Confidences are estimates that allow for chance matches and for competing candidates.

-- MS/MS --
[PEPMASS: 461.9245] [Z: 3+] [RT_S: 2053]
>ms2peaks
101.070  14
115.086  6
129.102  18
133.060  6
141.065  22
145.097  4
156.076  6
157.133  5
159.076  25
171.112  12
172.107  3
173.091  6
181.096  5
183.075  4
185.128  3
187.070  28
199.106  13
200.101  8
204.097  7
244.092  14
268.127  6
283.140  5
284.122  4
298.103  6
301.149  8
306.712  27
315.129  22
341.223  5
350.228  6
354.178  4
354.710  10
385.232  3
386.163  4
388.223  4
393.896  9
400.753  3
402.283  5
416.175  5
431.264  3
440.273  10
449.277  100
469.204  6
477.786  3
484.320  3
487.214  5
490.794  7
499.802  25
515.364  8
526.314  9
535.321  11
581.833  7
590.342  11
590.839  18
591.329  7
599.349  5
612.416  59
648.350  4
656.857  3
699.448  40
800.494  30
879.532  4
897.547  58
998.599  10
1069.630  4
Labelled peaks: Imm-Q at 101.07 | y1-H2O at 129.10 | internal-AT-CO at 145.10 | a2 at 159.08 | internal-TP-CO at 171.11 | internal-QA-CO at 172.11 | internal-AT at 173.09 | internal-TP-H2O at 181.10 | b2 at 187.07 | internal-TP at 199.11 | internal-QA at 200.10 | internal-DQ at 244.09 | internal-QAT-H2O at 283.14 | b3-NH3 at 298.10 | internal-QAT at 301.15 | y5²⁺ at 306.71 | b3 at 315.13 | y6-H2O²⁺ at 341.22 | y6²⁺ at 350.23 | b4 at 386.16 | y7²⁺ at 400.75 | y3 at 402.28 | internal-DQAT at 416.18 | y8-H2O²⁺ at 440.27 | y8²⁺ at 449.28 | b5-H2O at 469.20 | b5 at 487.21 | y9-H2O²⁺ at 490.79 | y9²⁺ at 499.80 | y4 at 515.36 | y10-H2O²⁺ at 526.31 | y10²⁺ at 535.32 | y11-H2O²⁺ at 590.34 | y11-NH3²⁺ at 590.84 | y11²⁺ at 599.35 | y5 at 612.42 | y12-NH3²⁺ at 648.35 | y12²⁺ at 656.86 | y6 at 699.45 | y7 at 800.49 | y8-H2O at 879.53 | y8 at 897.55 | y9 at 998.60 | y10 at 1069.63
Sequences that fit:
1. ADQATPTSPIRVK | almost certain
Precursor error: -0.1 ppm
Intensity explained: 85%
Bonds covered: 10 of 12
Protein: Filamin-A (FLNA, P21333)
Observed mass: 1382.752 Da
Order not fixed by the main ion series: R11-K13

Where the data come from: Taxonomy: Homo sapiens. Which fragmentation method? HCD.